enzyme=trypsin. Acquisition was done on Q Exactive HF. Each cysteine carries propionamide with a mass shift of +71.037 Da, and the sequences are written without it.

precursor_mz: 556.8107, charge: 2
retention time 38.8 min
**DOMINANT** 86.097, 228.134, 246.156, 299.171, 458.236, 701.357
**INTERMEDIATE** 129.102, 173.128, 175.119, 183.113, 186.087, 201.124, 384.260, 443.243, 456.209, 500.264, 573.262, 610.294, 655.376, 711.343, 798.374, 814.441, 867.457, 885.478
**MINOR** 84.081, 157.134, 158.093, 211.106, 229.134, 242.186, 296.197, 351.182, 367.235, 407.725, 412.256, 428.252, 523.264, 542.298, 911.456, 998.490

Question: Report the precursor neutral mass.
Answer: Result 1111.607 Da; calc: (m/z − 1.00728) × 2.

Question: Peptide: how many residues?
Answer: 10 residues in total.

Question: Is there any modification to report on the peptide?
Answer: No modifications to list.

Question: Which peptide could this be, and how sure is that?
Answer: INAIKDPDAR (90%)

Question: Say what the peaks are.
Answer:
m/z 84.081: imm K-NH3
m/z 86.097: imm L/I
m/z 158.093: y1-NH3
m/z 175.119: y1
m/z 186.087: int NA
m/z 211.106: b2-NH3
m/z 228.134: b2
m/z 242.186: int IK
m/z 246.156: y2
m/z 299.171: b3
m/z 351.182: y6++
m/z 384.260: a4
m/z 407.725: y7++
m/z 412.256: b4
m/z 428.252: int AIKD
m/z 443.243: y8++
m/z 456.209: int KDPD
m/z 458.236: y4
m/z 500.264: y9++
m/z 573.262: y5
m/z 655.376: b6
m/z 701.357: y6
m/z 814.441: y7
m/z 867.457: b8
m/z 885.478: y8

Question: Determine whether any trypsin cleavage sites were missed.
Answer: The peptide has 1, after K5.

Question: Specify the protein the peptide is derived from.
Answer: NADH dehydrogenase [ubiquinone] 1 alpha subcomplex subunit 9, mitochondrial (NDUFA9, P34943), residues 250 to 259.

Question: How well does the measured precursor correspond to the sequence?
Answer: The calculated value is m/z 556.8066, and the resulting error is +7.4 ppm.

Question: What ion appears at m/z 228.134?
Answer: Ion: b2. m/z: 228.134. Corresponds to the first 2 residues (IN), charge 1+.